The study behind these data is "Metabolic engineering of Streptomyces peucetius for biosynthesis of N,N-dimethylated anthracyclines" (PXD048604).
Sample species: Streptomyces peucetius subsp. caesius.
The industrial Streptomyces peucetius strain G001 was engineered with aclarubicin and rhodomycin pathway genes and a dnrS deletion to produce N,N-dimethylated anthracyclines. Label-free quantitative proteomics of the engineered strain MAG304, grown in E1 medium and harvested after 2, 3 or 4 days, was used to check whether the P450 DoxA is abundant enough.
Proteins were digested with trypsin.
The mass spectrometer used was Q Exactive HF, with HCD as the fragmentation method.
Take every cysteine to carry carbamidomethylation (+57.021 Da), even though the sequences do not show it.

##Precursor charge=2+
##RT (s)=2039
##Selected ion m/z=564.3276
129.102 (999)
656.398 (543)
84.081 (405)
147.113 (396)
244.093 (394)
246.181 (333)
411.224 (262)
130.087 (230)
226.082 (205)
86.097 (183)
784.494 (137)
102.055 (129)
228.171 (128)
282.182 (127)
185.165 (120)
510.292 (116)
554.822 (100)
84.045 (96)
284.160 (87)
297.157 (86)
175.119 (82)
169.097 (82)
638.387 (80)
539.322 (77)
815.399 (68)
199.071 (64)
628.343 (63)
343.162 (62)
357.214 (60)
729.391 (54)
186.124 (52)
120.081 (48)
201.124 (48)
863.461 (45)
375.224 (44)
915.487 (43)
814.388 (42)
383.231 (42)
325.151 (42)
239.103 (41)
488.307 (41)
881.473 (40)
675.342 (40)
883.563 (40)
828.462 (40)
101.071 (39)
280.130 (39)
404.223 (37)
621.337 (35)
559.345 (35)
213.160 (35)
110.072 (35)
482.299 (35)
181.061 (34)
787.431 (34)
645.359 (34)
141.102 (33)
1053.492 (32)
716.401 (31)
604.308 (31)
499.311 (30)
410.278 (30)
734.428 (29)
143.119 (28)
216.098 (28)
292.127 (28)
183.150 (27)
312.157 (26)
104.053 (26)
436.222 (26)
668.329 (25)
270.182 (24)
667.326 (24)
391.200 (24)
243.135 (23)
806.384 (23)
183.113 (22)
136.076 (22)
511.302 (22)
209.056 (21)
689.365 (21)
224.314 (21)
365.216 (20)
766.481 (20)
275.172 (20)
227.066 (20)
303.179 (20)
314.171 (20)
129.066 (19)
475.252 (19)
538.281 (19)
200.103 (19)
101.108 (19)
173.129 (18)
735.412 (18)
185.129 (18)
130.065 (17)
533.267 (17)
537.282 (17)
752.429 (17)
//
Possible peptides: {"VLGAAAGLAEGAK": 0.99}
PTMs: none
Formula: C49H86N14O16
Precursor mass error: +5.3 ppm
Matched intensity: 37%
Backbone bonds with an ion: 8 of 12
Observed mass: 1126.641 Da
Residues whose order the peaks leave open: V1-L2, G7-L8, A9-E10, G11-A12
Ions assigned:
  84.05 E-H2O immonium
  84.08 K-NH3 immonium
  86.10 L/I immonium
  101.11 K immonium
  102.06 E immonium
  129.10 y1-H2O
  130.09 y1-NH3
  147.11 y1
  185.17 a2
  201.12 y2-NH3
  213.16 b2
  270.18 b3
  275.17 y3
  475.25 y5
  645.36 y7
  716.40 y8
  787.43 y9
  915.49 y11